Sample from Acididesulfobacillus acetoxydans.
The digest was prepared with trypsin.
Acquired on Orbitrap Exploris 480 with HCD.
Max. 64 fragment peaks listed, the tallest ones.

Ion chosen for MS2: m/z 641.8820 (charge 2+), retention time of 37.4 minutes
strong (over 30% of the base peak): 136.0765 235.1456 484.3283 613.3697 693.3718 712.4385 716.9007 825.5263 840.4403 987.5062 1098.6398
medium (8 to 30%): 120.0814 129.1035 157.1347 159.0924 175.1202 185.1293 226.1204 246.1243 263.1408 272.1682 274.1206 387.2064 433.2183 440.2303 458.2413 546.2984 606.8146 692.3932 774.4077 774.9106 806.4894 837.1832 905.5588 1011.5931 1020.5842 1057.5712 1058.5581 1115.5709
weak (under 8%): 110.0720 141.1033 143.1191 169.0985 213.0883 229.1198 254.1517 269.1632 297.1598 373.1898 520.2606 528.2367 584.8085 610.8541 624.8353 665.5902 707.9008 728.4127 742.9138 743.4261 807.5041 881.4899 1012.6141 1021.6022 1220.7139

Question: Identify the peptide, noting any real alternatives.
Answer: ALSWLVEPVLR
Confidence: 99%
Other candidates: n/a

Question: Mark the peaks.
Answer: 157.1347 a2 | 159.0924 Imm-W | 175.1202 y1 | 185.1293 b2 | 254.1517 b3-H2O | 387.2064 internal LSW | 440.2303 b4-H2O | 458.2413 b4 | 484.3283 y4 | 613.3697 y5 | 712.4385 y6 | 807.5041 y7-H2O | 825.5263 y7 | 1011.5931 y8 | 1098.6398 y9
Probably co-isolated: VYIDPDSLDVSFKVIGR [z=3] - 263.1408 b2 | 806.4894 y7 | 905.5588 y8 | 1020.5842 y9 | 1220.7139 y11